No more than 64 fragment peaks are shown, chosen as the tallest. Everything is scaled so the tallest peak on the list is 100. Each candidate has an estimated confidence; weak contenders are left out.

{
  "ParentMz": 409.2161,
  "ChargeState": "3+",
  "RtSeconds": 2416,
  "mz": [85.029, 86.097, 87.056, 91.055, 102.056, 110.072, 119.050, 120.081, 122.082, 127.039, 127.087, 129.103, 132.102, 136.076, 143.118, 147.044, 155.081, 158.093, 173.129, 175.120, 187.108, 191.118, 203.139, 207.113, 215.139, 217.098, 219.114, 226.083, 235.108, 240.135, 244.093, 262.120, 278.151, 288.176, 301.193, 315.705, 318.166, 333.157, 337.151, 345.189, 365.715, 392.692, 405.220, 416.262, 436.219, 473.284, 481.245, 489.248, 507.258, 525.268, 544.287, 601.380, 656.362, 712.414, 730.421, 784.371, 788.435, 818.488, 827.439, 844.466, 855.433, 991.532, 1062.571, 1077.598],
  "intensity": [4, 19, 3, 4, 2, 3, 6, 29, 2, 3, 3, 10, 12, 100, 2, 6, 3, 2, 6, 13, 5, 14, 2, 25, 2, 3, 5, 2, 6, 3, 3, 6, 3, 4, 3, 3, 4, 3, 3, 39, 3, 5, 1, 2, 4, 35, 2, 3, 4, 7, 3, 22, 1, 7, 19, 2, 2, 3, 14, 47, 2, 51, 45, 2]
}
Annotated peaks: 175.12 y1 +R, 416.26 y3 +QL, 473.28 y4 +G, 601.38 y5 +K, 301.19 y5++, 730.42 y6 +E, 365.72 y6++, 844.47 y7 +N, 991.53 y8 +F, 1062.57 y9 +A, 235.11 b2 +YA, 158.09 y1-NH3, 712.41 y6-H2O, 827.44 y7-NH3, 217.10 b2-H2O, 207.11 a2, 191.12 int AF-CO, 219.11 int AF, 226.08 int NE-H2O, 244.09 int NE, 262.12 int FN, 333.16 int AFN, 86.10 Imm-L/I, 87.06 Imm-N, 102.06 Imm-E, 120.08 Imm-F, 136.08 Imm-Y
Possible identities:
* YAFNEKGQLR (secure, 99%)
Theoretical neutral mass: 1224.6251 Da | Share of listed intensity explained: 74% | Backbone bonds with an ion: 8 of 9 | Protein match: Cotranscriptional regulator ARB2A (ARB2A, Q8WUF8)

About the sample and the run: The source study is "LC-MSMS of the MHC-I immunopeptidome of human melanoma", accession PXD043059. The sample material stems from Homo sapiens. Sample details: extract: MHC class I immunoprecipitated peptides. No digest: the peptides were measured without adding a protease. Measurements were performed with orbitrap as the instrument.